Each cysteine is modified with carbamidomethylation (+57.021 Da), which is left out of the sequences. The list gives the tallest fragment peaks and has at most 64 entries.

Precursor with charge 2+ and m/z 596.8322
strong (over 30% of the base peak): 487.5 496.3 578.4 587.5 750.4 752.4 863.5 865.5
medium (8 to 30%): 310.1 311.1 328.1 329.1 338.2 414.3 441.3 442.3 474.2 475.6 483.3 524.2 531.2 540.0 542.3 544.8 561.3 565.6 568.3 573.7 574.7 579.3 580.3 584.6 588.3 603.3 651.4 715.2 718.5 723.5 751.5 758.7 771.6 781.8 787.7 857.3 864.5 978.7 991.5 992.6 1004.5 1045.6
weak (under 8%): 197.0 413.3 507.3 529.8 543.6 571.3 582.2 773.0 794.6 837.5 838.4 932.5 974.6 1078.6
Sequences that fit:
#1 [Delta:H(2)C(2)]-TSLITAEIYR: 0.75
Ion assignments: 338.2 -> y2 | 580.3 -> y4 | 651.4 -> y5 | 752.4 -> y6 | 865.5 -> y7 | 978.7 -> y8 | 328.1 -> b3 | 441.3 -> b4 | 542.3 -> b5 | 197.0 -> b2-H2O | 310.1 -> b3-H2O | 837.5 -> b8-H2O | 413.3 -> a4 | 587.5 -> p-H2O++

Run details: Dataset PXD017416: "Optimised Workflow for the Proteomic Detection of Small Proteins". Organism of origin: Bacillus subtilis subsp. subtilis str. 168. Protein cleavage by trypsin. The data were collected using CID fragmentation. Fragment masses are of low resolution, good to about 0.5 m/z.